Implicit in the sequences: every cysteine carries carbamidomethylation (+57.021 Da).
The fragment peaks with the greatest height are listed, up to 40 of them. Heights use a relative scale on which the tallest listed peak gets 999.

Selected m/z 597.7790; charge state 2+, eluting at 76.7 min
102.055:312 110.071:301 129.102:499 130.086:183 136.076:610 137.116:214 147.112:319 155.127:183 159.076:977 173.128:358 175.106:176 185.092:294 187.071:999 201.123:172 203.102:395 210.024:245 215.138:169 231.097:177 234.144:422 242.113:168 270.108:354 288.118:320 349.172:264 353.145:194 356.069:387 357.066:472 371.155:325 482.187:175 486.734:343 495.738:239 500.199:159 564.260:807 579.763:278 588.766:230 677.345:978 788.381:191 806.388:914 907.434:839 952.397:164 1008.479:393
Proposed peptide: DATTELSQDSK
Conf.: high, 99%
PTMs: none | Precursor error: +1.9 ppm | Bonds covered: 8 of 10 | From protein: Collagen alpha-1(XII) chain (COL12A1, Q99715) | Protein's organism: Homo sapiens
Peak annotations: y1 (147.112) | y2 (234.144) | y3 (349.172) | y5 (564.260) | y6 (677.345) | y7 (806.388) | y8 (907.434) | y9 (1008.479) | b2 (187.071) | b3 (288.118) | y1-H2O (129.102) | y1-NH3 (130.086) | y7-H2O (788.381) | y9-H2O++ (495.738) | b3-H2O (270.108) | b4-H2O (371.155) | b5-H2O (500.199) | a2 (159.076) | precursor-H2O++ (588.766) | internal LS-CO (173.128) | internal TT-CO (175.106) | internal TT-H2O (185.092) | internal LS (201.123) | internal TT (203.102) | internal TE (231.097) | immonium E (102.055)

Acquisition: In terms of species, the sample is from Homo sapiens. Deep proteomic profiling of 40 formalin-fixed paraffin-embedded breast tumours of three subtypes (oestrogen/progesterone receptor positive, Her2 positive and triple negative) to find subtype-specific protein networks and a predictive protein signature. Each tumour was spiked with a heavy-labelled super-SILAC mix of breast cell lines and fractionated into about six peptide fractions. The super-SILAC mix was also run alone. Experimental condition: material: breast tumour tissue (FFPE) spiked with super-SILAC mix. These are HCD spectra.